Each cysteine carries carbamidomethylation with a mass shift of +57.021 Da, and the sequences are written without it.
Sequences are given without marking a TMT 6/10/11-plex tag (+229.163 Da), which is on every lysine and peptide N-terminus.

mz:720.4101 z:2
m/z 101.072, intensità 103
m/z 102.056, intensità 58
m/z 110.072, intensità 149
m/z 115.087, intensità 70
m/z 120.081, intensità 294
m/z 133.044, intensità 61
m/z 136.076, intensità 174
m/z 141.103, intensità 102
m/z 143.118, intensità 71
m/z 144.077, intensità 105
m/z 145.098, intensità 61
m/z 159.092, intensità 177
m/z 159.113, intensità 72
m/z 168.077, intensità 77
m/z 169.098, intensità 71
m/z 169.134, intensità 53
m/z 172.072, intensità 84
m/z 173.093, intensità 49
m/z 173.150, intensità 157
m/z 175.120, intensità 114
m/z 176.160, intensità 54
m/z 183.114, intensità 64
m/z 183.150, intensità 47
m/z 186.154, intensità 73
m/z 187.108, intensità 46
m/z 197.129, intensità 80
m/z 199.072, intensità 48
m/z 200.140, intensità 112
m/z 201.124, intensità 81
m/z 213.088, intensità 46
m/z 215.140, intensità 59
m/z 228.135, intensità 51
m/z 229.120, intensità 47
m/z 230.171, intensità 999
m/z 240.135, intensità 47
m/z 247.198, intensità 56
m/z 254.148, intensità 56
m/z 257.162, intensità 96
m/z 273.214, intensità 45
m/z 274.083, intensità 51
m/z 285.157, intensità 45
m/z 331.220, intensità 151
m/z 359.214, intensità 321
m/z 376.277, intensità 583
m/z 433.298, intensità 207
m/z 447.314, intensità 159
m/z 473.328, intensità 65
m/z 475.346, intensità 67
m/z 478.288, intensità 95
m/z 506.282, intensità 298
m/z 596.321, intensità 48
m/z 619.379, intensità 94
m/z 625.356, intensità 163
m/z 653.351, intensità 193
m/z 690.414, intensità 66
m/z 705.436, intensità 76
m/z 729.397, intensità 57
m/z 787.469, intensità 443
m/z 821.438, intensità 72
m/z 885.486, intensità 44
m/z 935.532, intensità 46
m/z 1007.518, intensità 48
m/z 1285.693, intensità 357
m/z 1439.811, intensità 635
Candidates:
- EFFPAWGK	99%
Modifications: only the fixed ones | Molecular formula: C66[13C]8H104N12[15N]2O15 | Theoretical neutral mass: 1438.8015 Da | Bonds covered: 7 of 7 | Protein match: Isoleucine--tRNA ligase (ileS, Q0K7A0) | Protein's organism: Cupriavidus necator
Labelled peaks: 230.171 (cleaved tag), 1439.811 (parent), 376.277 (y1), 787.469 (y5), 359.214 (b1), 506.282 (b2), 120.081 (imm(F)), 433.298 (y2), 653.351 (b3), 159.092 (imm(W)), 625.356 (a3), 331.220 (a1), 478.288 (a2), 619.379 (y3), 821.438 (b5), 690.414 (y4), 102.056 (imm(E)), 1007.518 (b6)

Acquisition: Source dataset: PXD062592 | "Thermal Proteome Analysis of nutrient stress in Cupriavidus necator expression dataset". The sample derives from Cupriavidus necator H16. Experimental condition: strain: H16; material: cells. Proteolytic enzyme: trypsin. Which instrument? Q Exactive. Where isotope peaks gave a fragment's charge, it was converted to its singly charged m/z.